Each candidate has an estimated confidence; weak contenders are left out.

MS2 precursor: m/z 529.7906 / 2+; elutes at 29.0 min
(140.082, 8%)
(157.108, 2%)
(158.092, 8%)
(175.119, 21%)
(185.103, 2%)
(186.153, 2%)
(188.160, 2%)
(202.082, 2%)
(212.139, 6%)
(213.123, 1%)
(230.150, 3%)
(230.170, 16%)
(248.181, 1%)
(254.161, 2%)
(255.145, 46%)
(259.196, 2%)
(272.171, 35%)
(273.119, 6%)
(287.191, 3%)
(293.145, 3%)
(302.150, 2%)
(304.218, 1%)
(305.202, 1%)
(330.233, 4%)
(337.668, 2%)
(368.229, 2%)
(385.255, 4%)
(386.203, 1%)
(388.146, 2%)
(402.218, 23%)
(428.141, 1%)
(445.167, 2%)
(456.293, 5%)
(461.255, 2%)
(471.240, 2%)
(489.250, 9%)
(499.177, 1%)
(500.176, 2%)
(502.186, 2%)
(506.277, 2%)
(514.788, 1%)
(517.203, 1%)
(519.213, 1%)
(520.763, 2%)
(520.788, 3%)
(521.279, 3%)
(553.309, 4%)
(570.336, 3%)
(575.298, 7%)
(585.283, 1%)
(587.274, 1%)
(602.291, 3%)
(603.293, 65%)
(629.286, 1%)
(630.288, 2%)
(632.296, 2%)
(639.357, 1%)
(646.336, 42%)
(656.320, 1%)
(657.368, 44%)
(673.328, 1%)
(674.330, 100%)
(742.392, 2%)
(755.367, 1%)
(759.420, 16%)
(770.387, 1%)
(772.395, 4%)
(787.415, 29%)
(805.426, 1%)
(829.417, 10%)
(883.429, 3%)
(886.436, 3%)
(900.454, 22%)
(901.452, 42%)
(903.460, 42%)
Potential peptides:
- (+229.16)-GDSNAIPR (99%)
Modifications: a TMT 6/10/11-plex tag on the N-terminus
Error: -5.0 ppm
Measured neutral mass: 1057.567 Da
Order taken from the database: none
Peaks accounted for: 157.108 = y1-18, 158.092 = y1-17, 175.119 = y1, 202.082 = internal SN, 230.170 = tag ion, 254.161 = y2-18, 255.145 = y2-17, 259.196 = a1, 272.171 = y2, 273.119 = internal SNA, 287.191 = b1, 368.229 = y3-17, 385.255 = y3, 386.203 = internal SNAI, 388.146 = internal DSNA, 402.218 = b2, 456.293 = y4, 461.255 = a3, 471.240 = b3-18, 489.250 = b3, 520.788 = prec-18^2+, 521.279 = prec-17^2+, 553.309 = y5-17, 570.336 = y5, 575.298 = a4, 585.283 = b4-18, 603.293 = b4, 639.357 = y6-18, 646.336 = a5, 656.320 = b5-18, 657.368 = y6, 674.330 = b5, 755.367 = y7-17, 759.420 = a6, 770.387 = b6-17, 772.395 = y7, 787.415 = b6

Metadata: Origin (species): Drosophila melanogaster. Recorded for this sample: run type: fraction series; strain: w1118; material: thorax (skeletal muscle), male; mixed conditions: age 1 week and 8 weeks; fraction: 1. Proteins were proteolysed with trypsin. Setup: Orbitrap Fusion, HCD.